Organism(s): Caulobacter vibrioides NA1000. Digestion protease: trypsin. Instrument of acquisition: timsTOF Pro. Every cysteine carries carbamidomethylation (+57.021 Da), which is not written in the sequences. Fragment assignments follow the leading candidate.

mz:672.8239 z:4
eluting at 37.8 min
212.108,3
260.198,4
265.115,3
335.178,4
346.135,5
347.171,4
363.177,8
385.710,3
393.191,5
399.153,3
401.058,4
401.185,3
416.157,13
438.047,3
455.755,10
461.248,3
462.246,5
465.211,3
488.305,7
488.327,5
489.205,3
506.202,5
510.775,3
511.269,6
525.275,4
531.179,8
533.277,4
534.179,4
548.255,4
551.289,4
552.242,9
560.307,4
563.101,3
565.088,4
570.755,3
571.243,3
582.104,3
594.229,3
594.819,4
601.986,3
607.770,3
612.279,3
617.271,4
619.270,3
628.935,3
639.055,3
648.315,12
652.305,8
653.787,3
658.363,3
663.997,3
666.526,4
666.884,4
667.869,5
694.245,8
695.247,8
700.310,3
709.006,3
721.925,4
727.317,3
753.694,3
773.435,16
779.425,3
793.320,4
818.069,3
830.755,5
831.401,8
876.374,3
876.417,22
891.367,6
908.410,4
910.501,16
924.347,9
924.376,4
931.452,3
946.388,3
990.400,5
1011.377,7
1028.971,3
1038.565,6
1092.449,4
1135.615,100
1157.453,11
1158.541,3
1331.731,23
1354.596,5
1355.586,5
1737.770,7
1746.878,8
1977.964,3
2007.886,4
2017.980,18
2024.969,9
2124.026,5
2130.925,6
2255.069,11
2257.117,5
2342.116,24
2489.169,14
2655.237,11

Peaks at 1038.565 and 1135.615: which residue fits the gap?
Subtraction gives 97.050, which matches the residue mass of proline (P) (97.053).

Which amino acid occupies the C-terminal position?
It is lysine (K).

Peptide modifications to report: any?
The answer is no.

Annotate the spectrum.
{"y(2)+": 260.198, "b(3)+": 347.171, "int PQH": 363.177, "int YDH": 416.157, "y(8)++": 455.755, "int VPQH": 462.246, "y(4)+": 488.305, "y(9)-H2O++": 510.775, "y(9)-NH3++": 511.269, "int DHYD": 531.179, "int PVPQHV": 658.363, "y(7)+": 773.435, "y(8)+": 910.501, "b(8)-H2O+": 924.376, "y(16)++": 931.452, "y(9)+": 1038.565, "y(10)+": 1135.615, "y(12)+": 1331.731, "y(15)+": 1746.878, "y(17)+": 2024.969, "y(18)+": 2124.026, "y(19)+": 2255.069, "y(20)+": 2342.116, "y(21)+": 2489.169}

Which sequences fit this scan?
AQFSMVYDHYDPVPQHVADEVIK, near certain, 99%